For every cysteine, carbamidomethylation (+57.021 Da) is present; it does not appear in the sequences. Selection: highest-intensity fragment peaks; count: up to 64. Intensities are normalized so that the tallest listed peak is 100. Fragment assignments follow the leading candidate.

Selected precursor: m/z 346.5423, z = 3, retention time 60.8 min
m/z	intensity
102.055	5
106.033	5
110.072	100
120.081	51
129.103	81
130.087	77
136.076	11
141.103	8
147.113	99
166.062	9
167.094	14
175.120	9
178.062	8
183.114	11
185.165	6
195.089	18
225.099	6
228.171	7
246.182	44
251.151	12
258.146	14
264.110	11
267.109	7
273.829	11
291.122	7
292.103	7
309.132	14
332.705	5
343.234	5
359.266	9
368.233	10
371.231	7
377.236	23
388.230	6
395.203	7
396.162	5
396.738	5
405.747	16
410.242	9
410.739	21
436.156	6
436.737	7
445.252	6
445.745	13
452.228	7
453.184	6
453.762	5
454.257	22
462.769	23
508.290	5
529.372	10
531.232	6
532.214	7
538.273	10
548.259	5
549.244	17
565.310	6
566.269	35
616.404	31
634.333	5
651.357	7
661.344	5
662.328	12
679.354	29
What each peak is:
110.072	Imm-H
129.103	y1-H2O
130.087	y1-NH3
147.113	y1
167.094	int. GH-CO
195.089	int. GH
225.099	int. HS
228.171	y2-H2O
246.182	y2
258.146	int. SGL
309.132	int. NGH
359.266	y3
368.233	y7-H2O++
371.231	int. SGLI
377.236	y7++
395.203	int. HSGL
396.162	int. NGHS
396.738	y8-H2O++
405.747	y8++
453.762	y9-H2O++
454.257	y9-NH3++
462.769	y9++
529.372	y5
538.273	a6
548.259	b6-H2O
549.244	b6-NH3
566.269	b6
616.404	y6
651.357	a7
661.344	b7-H2O
662.328	b7-NH3
679.354	b7
Putative peptide: LNGHSGLIVK - 99%
Mods: none
Molecular formula: C46H80N14O13
Precursor mass error: +2.1 ppm
Organism: Homo sapiens
Precursor neutral mass: 1036.605 Da
Stretches of unproven order: none

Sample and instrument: The sample comes from Homo sapiens. Conditions of this sample: material: cells; extract: HLA class I bound peptides (immunoprecipitation); fraction: SCX fraction 3. Fragmentation type: HCD.